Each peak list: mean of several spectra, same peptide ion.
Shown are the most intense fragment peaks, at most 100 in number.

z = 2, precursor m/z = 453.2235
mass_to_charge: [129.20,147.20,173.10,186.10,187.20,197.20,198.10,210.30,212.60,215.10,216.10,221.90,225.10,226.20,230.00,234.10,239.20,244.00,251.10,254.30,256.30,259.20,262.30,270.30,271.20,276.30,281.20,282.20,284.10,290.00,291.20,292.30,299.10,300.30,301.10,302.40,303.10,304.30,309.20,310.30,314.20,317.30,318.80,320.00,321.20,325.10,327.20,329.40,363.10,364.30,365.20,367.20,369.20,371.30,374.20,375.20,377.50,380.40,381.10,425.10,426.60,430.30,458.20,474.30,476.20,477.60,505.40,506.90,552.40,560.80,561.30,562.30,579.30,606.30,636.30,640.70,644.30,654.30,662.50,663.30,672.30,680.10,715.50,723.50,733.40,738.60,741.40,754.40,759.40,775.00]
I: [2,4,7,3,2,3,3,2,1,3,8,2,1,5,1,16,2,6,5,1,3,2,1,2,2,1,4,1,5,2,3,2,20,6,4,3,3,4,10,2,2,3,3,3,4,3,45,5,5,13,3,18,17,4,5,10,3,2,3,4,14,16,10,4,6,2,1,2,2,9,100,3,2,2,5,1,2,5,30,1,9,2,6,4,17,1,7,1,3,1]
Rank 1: GDATMPVSK (high, 99%)
Mods: none; Formula: C37H64N10O14S; Theoretical neutral mass: 904.4324 Da; Explained intensity: 51%; Bond coverage: 6 of 8; From protein: Putative alpha,alpha-trehalose-phosphate synthase [UDP-forming] 106 kDa subunit (SPAC2E11.16c, O14081); Order taken from the database: G1-D2, P6-V7
Marked peaks:
561.30 → y5
327.20 → b4-H2O
662.50 → y6
367.20 → y7++
733.40 → y7
234.10 → y2
430.30 → y4
458.20 → b5-H2O
672.30 → b7
173.10 → b2
741.40 → b8-H2O
476.20 → b5
654.30 → b7-H2O
147.20 → y1
562.30 → y5 isotope
759.40 → b8

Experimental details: Taxonomy: Schizosaccharomyces pombe. Fragmentation was done with CID. Fragment tolerance: 0.5 m/z.